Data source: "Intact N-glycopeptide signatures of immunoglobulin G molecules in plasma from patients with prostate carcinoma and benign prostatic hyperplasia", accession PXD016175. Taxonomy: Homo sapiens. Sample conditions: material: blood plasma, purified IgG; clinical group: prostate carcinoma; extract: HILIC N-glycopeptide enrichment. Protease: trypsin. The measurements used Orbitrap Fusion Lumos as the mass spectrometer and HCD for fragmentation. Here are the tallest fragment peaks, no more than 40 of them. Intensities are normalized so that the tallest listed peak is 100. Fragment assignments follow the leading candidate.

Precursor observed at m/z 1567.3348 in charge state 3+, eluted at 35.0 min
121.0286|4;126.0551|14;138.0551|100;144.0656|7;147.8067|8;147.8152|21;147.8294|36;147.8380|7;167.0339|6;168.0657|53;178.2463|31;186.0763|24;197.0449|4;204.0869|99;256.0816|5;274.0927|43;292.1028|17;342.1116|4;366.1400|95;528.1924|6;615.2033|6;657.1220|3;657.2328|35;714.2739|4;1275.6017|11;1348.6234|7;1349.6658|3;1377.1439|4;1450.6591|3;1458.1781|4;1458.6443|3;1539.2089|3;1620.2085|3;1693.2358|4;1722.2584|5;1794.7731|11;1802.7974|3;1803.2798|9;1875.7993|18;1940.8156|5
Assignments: none made
Proposed sequence: unidentified